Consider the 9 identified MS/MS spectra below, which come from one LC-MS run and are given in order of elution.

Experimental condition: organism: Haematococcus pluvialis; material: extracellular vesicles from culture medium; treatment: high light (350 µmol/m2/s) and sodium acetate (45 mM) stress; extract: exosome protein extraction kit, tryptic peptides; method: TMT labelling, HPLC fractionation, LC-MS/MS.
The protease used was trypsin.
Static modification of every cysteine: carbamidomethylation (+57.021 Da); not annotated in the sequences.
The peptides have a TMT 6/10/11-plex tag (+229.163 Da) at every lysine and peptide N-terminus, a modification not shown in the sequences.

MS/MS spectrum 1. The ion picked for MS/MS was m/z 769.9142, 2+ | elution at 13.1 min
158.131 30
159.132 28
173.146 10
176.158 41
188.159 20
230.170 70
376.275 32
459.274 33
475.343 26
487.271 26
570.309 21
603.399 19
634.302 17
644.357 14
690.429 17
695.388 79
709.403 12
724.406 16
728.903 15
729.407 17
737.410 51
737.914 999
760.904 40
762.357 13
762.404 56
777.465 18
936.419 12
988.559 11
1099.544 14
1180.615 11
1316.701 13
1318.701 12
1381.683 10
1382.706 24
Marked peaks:
230.17,intact tag
376.28,y1
459.27,a2
475.34,y2
487.27,b2
570.31,b3-CH4SO
603.40,y3
634.30,b3
690.43,y4
737.91,p-CH4SO^2+
760.90,p-H2O^2+
762.36,b4
777.47,y5
936.42,b6
988.56,y7-CH4SO
1180.62,y8
Potential peptides: {"EQM(+15.99)QSSQVK": "90%"}
Mass error: -2.4 ppm

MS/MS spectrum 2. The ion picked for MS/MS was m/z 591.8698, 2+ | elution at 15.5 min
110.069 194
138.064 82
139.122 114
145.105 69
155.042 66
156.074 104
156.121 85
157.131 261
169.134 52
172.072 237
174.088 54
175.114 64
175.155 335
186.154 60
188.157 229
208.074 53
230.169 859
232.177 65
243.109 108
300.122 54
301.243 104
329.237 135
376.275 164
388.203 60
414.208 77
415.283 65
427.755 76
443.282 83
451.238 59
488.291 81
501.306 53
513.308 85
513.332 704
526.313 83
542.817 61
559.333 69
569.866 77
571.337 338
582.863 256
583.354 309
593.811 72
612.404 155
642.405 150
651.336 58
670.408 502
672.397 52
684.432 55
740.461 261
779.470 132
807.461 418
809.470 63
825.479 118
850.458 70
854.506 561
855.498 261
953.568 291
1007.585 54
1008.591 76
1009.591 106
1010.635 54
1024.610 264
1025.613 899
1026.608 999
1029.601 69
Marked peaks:
110.07,immonium H
230.17,intact tag
243.11,internal-NGA
301.24,a1
329.24,b1
376.28,y1
415.28,a2
427.76,y6^2+
443.28,b2
513.33,y2
571.34,b4
582.86,p-H2O^2+
583.35,p-NH3^2+
612.40,y3
670.41,b5
740.46,y5
779.47,a6
807.46,b6
854.51,y6
Potential peptides: {"VNGAVHK": "85%"}
Mass error: -3.0 ppm

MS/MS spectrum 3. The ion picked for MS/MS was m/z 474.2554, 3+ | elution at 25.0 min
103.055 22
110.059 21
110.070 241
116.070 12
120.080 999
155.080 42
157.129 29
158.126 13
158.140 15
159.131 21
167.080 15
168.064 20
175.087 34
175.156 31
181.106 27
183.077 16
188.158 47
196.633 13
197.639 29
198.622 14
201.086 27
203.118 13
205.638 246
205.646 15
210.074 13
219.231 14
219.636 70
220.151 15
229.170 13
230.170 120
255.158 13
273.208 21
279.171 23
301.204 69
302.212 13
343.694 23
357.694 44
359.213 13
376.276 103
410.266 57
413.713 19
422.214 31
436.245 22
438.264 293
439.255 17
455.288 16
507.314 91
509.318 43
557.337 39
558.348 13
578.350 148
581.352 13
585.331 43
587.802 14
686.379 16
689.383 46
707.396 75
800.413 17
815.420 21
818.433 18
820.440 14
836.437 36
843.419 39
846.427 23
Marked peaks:
230.17,intact tag
376.28,y1
507.31,y2
578.35,y3
689.38,y4-H2O
707.40,y4
815.42,a6
843.42,b6
Potential peptides: {"NPAMAEAMK": "90%"}
Mass error: -12.4 ppm

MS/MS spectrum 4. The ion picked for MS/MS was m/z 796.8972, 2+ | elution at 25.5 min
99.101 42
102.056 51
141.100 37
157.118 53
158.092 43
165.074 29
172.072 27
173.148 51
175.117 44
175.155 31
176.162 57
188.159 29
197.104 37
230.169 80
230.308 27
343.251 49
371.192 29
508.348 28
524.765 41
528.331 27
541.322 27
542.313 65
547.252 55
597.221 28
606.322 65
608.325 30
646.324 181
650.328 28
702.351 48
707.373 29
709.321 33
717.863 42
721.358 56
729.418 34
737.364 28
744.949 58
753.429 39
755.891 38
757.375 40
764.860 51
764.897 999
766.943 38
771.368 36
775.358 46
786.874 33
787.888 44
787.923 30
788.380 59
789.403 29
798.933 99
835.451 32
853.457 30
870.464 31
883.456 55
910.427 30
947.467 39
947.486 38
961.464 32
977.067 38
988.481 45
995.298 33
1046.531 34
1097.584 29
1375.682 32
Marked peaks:
158.09,y1-NH3
175.12,y1
230.17,intact tag
343.25,b1
547.25,y5
646.32,y6
764.90,p-CH4SO^2+
787.89,p-H2O^2+
788.38,p-NH3^2+
947.47,b6
988.48,y9
1046.53,b7
Potential peptides: {"IM(+15.99)DNIDVNGNSR": "90%"}
Mass error: -1.8 ppm

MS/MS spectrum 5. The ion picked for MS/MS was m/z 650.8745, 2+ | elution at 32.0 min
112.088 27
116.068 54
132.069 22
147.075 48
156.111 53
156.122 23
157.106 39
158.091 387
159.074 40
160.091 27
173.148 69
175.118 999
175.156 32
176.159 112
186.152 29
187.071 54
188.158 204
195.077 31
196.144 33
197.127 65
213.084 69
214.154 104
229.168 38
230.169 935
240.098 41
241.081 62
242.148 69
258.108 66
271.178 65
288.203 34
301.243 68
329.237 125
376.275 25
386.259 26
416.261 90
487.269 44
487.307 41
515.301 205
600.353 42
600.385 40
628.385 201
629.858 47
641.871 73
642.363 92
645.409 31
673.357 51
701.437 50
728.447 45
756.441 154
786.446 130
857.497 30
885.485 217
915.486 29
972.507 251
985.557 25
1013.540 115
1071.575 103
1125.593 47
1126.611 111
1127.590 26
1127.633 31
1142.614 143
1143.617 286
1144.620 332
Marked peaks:
112.09,immonium R-NH3
158.09,y1-NH3
159.07,internal-GE-CO
175.12,y1
187.07,internal-GE
214.15,internal-LQ-CO
230.17,intact tag
240.10,internal-QE-H2O
242.15,internal-LQ
258.11,internal-QE
271.18,y2-NH3
288.20,y2
301.24,a1
329.24,b1
386.26,b2
416.26,y3
487.31,a3
515.30,b3
600.39,a4
628.39,b4
641.87,p-H2O^2+
642.36,p-NH3^2+
673.36,y5
728.45,a5
756.44,b5
786.45,y6
885.49,b6
915.49,y7
972.51,y8
1013.54,b7
1126.61,b8
Potential peptides: {"VGELQEQLR": "99%"}
Mass error: -0.4 ppm

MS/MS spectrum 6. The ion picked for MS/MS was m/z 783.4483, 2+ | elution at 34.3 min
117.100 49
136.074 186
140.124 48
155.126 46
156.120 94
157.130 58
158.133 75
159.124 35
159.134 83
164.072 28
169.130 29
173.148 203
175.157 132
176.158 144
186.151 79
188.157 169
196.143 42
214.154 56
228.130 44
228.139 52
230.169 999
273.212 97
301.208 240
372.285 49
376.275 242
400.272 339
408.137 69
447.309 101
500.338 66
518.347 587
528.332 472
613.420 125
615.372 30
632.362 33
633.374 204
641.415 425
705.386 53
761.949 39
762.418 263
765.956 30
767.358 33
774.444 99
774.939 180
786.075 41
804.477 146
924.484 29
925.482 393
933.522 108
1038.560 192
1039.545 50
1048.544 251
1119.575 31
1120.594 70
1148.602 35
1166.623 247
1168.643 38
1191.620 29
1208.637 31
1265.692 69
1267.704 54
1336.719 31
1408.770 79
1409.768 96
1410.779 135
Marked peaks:
136.07,immonium Y
230.17,intact tag
273.21,a1
301.21,b1
372.29,a2
376.28,y1
400.27,b2
408.14,internal-YED
447.31,y2
500.34,a3
518.35,y3
528.33,b3
613.42,a4
615.37,y4-H2O
633.37,y4
641.42,b4
762.42,y5
774.44,p-H2O^2+
774.94,p-NH3^2+
804.48,b5
925.48,y6
933.52,b6
1038.56,y7
1048.54,b7
1119.58,b8
1148.60,y8-H2O
1166.62,y8
1265.69,y9
Potential peptides: {"AVQIYEDAAK": "99%"}
Mass error: -2.9 ppm

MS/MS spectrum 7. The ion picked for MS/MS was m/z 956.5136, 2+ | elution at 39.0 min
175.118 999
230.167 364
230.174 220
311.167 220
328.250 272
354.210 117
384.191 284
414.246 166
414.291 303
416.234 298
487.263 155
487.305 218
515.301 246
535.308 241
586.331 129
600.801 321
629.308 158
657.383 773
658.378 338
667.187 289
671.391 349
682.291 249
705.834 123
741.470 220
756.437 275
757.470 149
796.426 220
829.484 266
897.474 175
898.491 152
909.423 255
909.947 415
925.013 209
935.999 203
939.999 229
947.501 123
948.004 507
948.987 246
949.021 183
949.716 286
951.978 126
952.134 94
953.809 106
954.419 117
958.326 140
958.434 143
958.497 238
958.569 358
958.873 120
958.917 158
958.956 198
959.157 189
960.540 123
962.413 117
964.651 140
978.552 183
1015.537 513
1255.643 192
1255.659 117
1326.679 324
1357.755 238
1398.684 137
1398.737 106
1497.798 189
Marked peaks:
175.12,y1
230.17,intact tag
414.25,y4
416.23,b2
487.31,a3
515.30,b3
586.33,b4
657.38,b5
756.44,b6
897.47,y9
947.50,p-H2O^2+
948.00,p-NH3^2+
1015.54,b8
1255.66,y12
1326.68,y13
Potential peptides: {"ADVAAVCVAALNNPAAR": "99%"}
Mass error: -3.8 ppm

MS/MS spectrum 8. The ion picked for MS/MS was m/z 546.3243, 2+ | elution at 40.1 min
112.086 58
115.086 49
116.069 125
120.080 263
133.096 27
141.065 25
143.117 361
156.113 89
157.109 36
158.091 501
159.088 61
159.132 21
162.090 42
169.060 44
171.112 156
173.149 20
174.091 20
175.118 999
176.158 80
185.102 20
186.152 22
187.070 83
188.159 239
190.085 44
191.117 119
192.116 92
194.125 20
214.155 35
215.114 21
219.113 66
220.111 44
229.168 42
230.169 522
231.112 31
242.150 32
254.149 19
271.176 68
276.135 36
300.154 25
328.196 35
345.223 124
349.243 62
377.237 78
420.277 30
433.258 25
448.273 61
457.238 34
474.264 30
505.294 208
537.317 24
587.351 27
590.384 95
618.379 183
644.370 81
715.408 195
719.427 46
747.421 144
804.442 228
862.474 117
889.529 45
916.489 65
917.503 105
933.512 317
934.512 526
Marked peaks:
112.09,immonium R-NH3
120.08,immonium F
143.12,internal-GI-CO
157.11,y1-H2O
158.09,y1-NH3
169.06,internal-EG-H2O
171.11,internal-GI
175.12,y1
187.07,internal-EG
230.17,intact tag
242.15,internal-AGI
271.18,y2-NH3
300.15,internal-GIE
328.20,y3-NH3
345.22,y3
349.24,a1
377.24,b1
420.28,a2
448.27,b2
457.24,y4-NH3
474.26,y4
505.29,b3
537.32,p-H2O^2+
587.35,y5
590.38,a4
618.38,b4
644.37,y6
715.41,y7
719.43,a5
747.42,b5
804.44,b6
Potential peptides: {"FAGIEGLR": "99%"}
Mass error: +0.2 ppm

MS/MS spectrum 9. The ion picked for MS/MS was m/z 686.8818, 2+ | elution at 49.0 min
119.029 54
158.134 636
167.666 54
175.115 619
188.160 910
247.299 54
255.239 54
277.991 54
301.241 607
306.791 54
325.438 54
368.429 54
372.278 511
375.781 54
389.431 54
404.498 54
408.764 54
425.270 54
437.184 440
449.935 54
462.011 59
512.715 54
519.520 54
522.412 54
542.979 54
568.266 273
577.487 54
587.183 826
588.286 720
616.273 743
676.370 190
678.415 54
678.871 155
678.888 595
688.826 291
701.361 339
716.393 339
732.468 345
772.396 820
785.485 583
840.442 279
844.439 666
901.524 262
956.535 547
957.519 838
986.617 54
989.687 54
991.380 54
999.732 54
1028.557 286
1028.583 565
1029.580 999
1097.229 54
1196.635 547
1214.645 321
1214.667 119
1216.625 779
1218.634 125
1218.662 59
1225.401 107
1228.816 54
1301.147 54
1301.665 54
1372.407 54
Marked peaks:
588.29,b4
701.36,b5
772.40,b6
785.49,y7
956.54,b8
957.52,y9
1028.58,y10
Potential peptides: {"DAGDLAALLER": "99%"}
Mass error: -5.1 ppm